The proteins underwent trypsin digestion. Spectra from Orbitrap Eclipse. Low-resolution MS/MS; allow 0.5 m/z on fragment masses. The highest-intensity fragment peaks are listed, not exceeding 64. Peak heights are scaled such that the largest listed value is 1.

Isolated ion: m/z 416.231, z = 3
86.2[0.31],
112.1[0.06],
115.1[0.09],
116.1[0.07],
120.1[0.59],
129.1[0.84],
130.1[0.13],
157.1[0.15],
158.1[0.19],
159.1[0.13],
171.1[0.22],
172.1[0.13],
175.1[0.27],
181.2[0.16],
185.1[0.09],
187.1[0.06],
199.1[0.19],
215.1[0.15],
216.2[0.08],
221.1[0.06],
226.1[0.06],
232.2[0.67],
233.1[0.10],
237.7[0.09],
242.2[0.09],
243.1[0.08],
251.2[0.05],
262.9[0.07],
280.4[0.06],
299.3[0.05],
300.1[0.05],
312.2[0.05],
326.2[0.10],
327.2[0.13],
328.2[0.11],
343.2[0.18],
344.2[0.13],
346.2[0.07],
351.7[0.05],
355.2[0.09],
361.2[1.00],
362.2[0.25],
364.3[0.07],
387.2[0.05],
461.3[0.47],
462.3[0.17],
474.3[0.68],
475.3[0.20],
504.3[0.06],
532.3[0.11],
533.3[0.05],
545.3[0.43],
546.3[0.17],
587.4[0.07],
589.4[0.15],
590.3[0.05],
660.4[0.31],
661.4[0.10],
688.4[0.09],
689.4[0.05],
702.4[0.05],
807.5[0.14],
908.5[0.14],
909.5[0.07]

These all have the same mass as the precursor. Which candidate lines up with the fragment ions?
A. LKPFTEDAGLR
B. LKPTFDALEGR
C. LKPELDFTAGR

Answer: B (LKPTFDALEGR). Compare the matched b and y ions: 5 for A, 16 for B and 4 for C.

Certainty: 99%
What each peak is:
* 175.1 = y1
* 232.2 = y2
* 361.2 = y3
* 181.2 = y3 2+
* 474.3 = y4
* 237.7 = y4 2+
* 545.3 = y5
* 660.4 = y6
* 807.5 = y7
* 908.5 = y8
* 242.2 = b2
* 587.4 = b5
* 702.4 = b6
* 351.7 = b6 2+
* 387.2 = b7 2+
* 157.1 = y1-H2O
* 158.1 = y1-NH3
* 343.2 = y3-H2O or b6-NH3 2+
* 86.2 = imm. L/I
* 120.1 = imm. F
* 362.2 = y3 isotope
* 475.3 = y4 isotope
* 546.3 = y5 isotope
* 661.4 = y6 isotope
* 909.5 = y8 isotope